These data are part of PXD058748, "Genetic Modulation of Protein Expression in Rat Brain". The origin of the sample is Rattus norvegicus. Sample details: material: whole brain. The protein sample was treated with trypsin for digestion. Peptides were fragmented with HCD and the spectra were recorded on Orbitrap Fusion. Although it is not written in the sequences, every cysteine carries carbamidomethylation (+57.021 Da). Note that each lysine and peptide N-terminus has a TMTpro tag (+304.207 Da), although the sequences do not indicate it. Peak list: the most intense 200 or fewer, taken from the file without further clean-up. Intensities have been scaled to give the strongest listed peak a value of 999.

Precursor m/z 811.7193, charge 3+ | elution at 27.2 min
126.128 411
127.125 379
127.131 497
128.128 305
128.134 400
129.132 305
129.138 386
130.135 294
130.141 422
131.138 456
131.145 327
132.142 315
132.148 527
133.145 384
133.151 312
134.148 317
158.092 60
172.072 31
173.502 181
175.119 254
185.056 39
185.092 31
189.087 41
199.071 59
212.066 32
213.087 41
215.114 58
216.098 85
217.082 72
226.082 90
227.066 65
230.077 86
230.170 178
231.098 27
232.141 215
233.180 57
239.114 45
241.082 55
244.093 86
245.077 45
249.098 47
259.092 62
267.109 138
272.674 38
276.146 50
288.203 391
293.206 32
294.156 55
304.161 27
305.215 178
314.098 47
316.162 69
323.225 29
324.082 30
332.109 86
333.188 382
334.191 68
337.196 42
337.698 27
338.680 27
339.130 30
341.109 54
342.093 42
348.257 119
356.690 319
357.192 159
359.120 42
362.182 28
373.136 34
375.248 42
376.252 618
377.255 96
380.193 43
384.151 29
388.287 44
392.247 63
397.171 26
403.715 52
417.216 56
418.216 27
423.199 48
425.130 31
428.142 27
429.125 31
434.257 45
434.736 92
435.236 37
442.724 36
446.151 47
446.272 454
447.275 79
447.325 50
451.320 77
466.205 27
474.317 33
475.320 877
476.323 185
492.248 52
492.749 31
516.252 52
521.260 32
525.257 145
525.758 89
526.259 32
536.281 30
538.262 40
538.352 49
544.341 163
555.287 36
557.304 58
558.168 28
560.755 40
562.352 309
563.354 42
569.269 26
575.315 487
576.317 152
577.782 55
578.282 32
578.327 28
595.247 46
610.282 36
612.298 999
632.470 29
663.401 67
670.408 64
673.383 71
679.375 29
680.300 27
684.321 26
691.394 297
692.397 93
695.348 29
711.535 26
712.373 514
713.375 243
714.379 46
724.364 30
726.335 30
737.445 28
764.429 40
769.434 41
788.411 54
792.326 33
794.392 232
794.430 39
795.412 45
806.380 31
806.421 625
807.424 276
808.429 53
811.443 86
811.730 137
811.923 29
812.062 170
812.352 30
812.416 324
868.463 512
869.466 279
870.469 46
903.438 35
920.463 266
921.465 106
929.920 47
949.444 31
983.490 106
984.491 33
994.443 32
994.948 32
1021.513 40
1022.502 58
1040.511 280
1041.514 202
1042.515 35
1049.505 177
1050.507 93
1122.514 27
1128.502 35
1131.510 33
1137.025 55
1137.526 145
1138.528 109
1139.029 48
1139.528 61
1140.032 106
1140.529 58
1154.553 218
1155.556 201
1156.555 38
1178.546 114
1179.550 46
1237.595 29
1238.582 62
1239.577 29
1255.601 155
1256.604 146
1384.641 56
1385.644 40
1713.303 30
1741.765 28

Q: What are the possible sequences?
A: AVSEDNEETNGDGVHEITGR
Assignment confidence: 0.99

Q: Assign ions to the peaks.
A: 126.128: reporter, 127.125: reporter, 127.131: reporter, 128.128: reporter, 128.134: reporter, 129.132: reporter, 129.138: reporter, 130.135: reporter, 130.141: reporter, 131.138: reporter, 131.145: reporter, 132.142: reporter, 132.148: reporter, 133.145: reporter, 133.151: reporter, 134.148: reporter, 158.092: y1-NH3, 172.072: NG internal, 175.119: y1, 189.087: SE-CO internal, 199.071: SE-H2O internal, 213.087: ET-H2O internal, 215.114: y2-NH3, 216.098: TN internal, 217.082: SE internal, 226.082: NE-H2O internal, 227.066: ED-H2O internal, 230.077: DN internal, 231.098: ET internal, 232.141: y2, 239.114: HE-CO internal, 241.082: EE-H2O internal, 244.093: NE internal, 245.077: ED internal, 249.098: HE-H2O internal, 259.092: EE internal, 267.109: HE internal, 294.156: GVH internal, 305.215: cleaved tag, 314.098: SED-H2O internal, 316.162: y3-NH3, 332.109: SED internal, 333.188: y3, 334.191: y3 isotope, 341.109: EDN-H2O internal, 348.257: a1, 356.690: y6++, 357.192: y6++ isotope, 359.120: EDN internal, 362.182: HEI-H2O internal, 373.136: NEE internal, 376.252: b1, 377.255: b1 isotope, 380.193: HEI internal, 423.199: GVHE internal, 434.736: y8++, 435.236: y8++ isotope, 446.151: SEDN internal, 446.272: y4, 447.275: y4 isotope, 447.325: a2, 475.320: b2, 476.323: b2 isotope, 492.248: y9++, 492.749: y9++ isotope, 544.341: b3-H2O, 557.304: y5-H2O, 562.352: b3, 563.354: b3 isotope, 569.269: y11-NH3++, 575.315: y5, 576.317: y5 isotope, 577.782: y11++, 578.282: y11++ isotope, 663.401: a4, 673.383: b4-H2O, 691.394: b4, 692.397: b4 isotope, 695.348: y6-NH3, 712.373: y6, 713.375: y6 isotope, 714.379: y6 2nd isotope, 788.411: b5-H2O, 806.421: b5, 807.424: b5 isotope, 808.429: b5 2nd isotope, 868.463: y8, 869.466: y8 isotope, 870.469: y8 2nd isotope, 903.438: b6-NH3, 920.463: b6, 921.465: b6 isotope, 929.920: b15++, 983.490: y9, 984.491: y9 isotope, 994.443: b16++, 994.948: b16++ isotope, 1021.513: a7, 1022.502: y10-H2O, 1040.511: y10, 1041.514: y10 isotope, 1042.515: y10 2nd isotope, 1049.505: b7, 1050.507: b7 isotope, 1137.526: y11-NH3, 1138.528: y11-NH3 isotope, 1139.528: y11-NH3 2nd isotope, 1140.529: y11-NH3 3rd isotope, 1154.553: y11, 1155.556: y11 isotope, 1156.555: y11 2nd isotope, 1178.546: b8, 1179.550: b8 isotope, 1237.595: y12-H2O, 1238.582: y12-NH3, 1239.577: y12-NH3 isotope, 1255.601: y12, 1256.604: y12 isotope, 1384.641: y13, 1385.644: y13 isotope